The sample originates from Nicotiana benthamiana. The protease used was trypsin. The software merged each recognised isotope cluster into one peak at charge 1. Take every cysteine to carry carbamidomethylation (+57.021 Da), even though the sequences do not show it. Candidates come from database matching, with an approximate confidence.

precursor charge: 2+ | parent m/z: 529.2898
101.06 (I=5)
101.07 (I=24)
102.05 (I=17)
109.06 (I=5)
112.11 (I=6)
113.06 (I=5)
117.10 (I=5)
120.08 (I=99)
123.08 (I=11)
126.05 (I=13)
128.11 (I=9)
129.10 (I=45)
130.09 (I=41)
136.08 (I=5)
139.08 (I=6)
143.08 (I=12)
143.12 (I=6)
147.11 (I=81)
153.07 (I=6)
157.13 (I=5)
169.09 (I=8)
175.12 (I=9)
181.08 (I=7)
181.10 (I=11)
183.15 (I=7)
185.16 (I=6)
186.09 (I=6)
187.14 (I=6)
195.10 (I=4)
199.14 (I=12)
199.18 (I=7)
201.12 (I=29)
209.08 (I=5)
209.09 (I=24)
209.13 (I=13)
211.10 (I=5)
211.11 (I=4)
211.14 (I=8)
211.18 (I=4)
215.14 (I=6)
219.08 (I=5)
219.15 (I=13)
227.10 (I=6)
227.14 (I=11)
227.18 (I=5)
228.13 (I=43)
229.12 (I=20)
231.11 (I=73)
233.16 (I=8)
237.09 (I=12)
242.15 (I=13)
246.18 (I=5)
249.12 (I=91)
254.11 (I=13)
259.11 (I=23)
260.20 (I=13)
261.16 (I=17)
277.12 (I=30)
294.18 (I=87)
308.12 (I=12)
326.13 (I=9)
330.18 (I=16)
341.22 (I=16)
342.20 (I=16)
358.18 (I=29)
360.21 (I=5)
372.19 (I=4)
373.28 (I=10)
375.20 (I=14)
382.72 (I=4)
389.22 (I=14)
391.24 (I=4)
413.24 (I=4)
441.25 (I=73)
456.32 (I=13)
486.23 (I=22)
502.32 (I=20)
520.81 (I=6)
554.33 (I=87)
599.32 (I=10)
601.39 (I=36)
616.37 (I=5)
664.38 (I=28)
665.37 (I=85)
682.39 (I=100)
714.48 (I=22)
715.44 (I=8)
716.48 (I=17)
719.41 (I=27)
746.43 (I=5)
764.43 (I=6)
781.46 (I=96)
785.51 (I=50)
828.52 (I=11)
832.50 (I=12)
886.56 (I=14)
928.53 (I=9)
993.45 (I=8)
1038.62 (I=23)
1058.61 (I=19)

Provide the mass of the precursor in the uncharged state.
Mass (neutral) 1056.565 Da, computed as (m/z − 1.00728) × 2.

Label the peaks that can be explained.
y1 +K 147.11
y2 +F 294.18
y3 +F 441.25
y4 +L 554.33
y5 +Q 682.39
y6 +V 781.46
y6(2+) 391.24
y7 +F 928.53
b2 +EF 277.12
y1-H2O 129.10
y1-NH3 130.09
y5-NH3 665.37
y6-NH3 764.43
y6-NH3(2+) 382.72
b2-H2O 259.11
b3-H2O 358.18
b4-H2O 486.23
b5-H2O 599.32
a1 102.05
a2 249.12
int. VQ 228.13
int. LF-CO 233.16
int. QL 242.15
int. LF 261.16
int. VQL 341.22
int. FVQ 375.20
int. QLF 389.22
Q immonium 101.07
F immonium 120.08

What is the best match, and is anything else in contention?
#1 EFVQLFFK | 99%

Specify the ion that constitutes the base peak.
The m/z 682.39 peak is y5, meaning the last 5 residues (QLFFK), charge 1+.

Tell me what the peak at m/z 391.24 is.
m/z 391.24: y6(2+), the last 6 residues (VQLFFK), charge 2+.